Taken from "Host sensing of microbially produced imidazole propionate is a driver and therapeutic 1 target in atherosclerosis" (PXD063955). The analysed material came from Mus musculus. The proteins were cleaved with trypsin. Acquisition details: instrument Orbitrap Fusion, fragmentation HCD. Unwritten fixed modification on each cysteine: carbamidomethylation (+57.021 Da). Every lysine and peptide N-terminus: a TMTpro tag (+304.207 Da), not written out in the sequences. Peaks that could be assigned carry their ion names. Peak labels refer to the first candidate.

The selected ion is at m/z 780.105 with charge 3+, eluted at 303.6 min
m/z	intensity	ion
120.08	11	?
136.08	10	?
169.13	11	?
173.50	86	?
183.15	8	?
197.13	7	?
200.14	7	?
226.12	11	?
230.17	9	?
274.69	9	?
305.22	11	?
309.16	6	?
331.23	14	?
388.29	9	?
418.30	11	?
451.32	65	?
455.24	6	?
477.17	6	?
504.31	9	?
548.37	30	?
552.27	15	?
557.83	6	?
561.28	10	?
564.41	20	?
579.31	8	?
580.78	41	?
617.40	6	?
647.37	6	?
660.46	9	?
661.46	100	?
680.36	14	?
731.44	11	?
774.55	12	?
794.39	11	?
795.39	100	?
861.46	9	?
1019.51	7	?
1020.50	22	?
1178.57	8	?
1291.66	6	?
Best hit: no reliable match
Precursor neutral mass: 2337.293 Da